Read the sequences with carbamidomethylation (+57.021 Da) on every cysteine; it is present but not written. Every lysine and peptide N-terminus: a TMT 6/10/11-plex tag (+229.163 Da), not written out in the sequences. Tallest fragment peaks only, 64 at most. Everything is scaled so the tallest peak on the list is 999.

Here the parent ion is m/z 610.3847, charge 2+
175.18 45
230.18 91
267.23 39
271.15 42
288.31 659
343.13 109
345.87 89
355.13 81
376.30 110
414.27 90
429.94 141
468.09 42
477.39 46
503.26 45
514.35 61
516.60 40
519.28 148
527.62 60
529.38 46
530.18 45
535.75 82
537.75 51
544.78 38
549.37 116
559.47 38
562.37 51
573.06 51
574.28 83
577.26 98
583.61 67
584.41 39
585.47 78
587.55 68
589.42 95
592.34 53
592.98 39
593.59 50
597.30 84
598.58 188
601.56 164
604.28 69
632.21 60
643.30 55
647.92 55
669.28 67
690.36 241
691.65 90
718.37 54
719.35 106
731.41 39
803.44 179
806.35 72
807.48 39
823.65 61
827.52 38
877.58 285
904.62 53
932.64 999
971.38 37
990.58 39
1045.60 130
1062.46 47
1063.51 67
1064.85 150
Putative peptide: IAYLLEIR, 0.99
Mods: only the fixed ones
Elemental formula: C55[13C]4H99N12[15N]O14
Precursor mass error: +0.8 ppm
Intensity explained: 50%
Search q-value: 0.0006
Protein: Glutamate dehydrogenase (PAPYR_7442, A0ABQ8UCY7)
Position in protein: 277-284
Protein's organism: Paratrimastix pyriformis
Neutral mass: 1218.755 Da
Labelled peaks:
175.18	y_1
271.15	y_2-NH3
288.31	y_2
343.13	b_1
414.27	b_2
549.37	a_3
577.26	b_3
601.56	prec-H2O^2
643.30	y_5
690.36	b_4
803.44	b_5
806.35	y_6
807.48	y_6 13C
877.58	y_7
932.64	b_6
1045.60	b_7

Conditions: Material from Paratrimastix pyriformis was analysed. The protein sample was treated with trypsin for digestion. For these measurements the instrument was Orbitrap Fusion and fragmentation was done by CID. Fragment tolerance: 0.5 m/z.